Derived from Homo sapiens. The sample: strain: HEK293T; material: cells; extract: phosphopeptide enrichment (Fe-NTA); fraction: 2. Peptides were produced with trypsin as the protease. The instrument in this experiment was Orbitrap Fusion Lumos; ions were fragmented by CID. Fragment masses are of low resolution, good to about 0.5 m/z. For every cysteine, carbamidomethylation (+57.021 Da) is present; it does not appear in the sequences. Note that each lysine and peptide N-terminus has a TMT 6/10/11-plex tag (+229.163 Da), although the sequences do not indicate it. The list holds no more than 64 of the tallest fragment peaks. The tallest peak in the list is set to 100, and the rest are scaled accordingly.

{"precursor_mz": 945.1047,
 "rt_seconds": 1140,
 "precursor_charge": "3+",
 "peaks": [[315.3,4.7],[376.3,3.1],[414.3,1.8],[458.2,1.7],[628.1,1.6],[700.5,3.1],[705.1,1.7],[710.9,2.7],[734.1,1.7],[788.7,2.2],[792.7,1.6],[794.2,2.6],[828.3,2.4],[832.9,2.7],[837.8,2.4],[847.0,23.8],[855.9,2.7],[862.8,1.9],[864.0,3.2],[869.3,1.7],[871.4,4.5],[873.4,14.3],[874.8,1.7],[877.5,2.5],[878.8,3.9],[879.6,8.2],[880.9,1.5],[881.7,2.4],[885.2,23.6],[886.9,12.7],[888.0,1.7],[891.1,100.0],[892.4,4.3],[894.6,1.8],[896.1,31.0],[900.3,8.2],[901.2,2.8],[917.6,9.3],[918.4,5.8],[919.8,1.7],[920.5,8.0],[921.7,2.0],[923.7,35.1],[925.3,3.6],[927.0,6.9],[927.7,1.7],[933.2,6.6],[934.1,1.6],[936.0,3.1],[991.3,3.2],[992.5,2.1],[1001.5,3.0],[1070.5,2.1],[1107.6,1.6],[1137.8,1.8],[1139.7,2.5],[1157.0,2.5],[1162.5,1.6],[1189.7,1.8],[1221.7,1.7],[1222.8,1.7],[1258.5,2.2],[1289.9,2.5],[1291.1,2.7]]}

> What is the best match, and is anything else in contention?
EVM[Oxidation]ESAVGNSSGSGQNEES[Phospho]PRK
Match confidence: very likely

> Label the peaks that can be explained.
y3++	315.3
y1+	376.3
y11-H3PO4++	700.5
y15-H3PO4++	873.4
y14-NH3++	885.2
b6+	892.4
y5+	925.3
b7+	991.3
y18-H3PO4++	1001.5
y7-H3PO4+	1070.5
y20-H3PO4++	1139.7

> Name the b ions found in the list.
b6 and b7.